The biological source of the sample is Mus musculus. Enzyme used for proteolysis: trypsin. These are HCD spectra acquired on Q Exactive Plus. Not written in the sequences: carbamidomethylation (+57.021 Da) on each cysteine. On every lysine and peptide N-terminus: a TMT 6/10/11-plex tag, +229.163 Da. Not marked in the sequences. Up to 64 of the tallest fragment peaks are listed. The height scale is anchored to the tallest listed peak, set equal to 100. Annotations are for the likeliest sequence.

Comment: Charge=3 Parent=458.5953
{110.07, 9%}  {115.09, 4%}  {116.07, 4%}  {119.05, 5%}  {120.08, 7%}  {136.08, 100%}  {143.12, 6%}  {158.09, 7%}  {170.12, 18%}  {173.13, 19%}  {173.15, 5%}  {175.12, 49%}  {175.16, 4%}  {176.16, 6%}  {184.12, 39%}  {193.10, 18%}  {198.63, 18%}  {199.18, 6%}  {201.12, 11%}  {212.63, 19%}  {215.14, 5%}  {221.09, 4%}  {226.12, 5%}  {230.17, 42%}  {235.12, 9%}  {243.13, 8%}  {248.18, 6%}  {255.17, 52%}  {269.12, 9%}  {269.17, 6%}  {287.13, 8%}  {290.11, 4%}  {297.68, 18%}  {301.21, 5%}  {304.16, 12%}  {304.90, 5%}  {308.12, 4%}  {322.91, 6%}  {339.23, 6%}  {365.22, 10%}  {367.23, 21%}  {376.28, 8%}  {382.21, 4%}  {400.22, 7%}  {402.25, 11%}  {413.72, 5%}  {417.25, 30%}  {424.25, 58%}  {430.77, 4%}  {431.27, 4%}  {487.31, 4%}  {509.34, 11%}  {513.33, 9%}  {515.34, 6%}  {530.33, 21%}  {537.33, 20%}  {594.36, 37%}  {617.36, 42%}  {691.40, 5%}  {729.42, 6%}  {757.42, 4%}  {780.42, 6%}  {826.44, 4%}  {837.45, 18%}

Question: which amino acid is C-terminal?
R = arginine.

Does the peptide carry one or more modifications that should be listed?
The answer is no.

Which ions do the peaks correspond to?
175.12 y1 +R, 304.16 y2 +E, 417.25 y3 +L, 530.33 y4 +L, 617.36 y5 +S, 780.42 y6 +Y, 837.45 y7 +G, 367.23 b1 +H, 184.12 b1^2, 424.25 b2 +G, 212.63 b2^2, 537.33 b3 +L, 269.17 b3^2, 594.36 b4 +G, 297.68 b4^2, 757.42 b5 +Y, 158.09 y1-NH3, 287.13 y2-NH3, 400.22 y3-NH3, 826.44 b6-H2O, 413.72 b6-H2O^2, 339.23 a1, 509.34 a3, 729.42 a5, 173.13 SL-CO internal, 193.10 GY-CO internal, 201.12 SL internal, 215.14 LE-CO internal, 221.09 GY internal, 243.13 LE internal, 290.11 GYS-H2O internal, 308.12 GYS internal, 110.07 immonium H, 136.08 immonium Y, 230.17 whole tag

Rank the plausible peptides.
HGLGYSLLER (very strong, 99%)

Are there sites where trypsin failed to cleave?
None.

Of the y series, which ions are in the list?
y1, y2, y3, y4, y5, y6 and y7.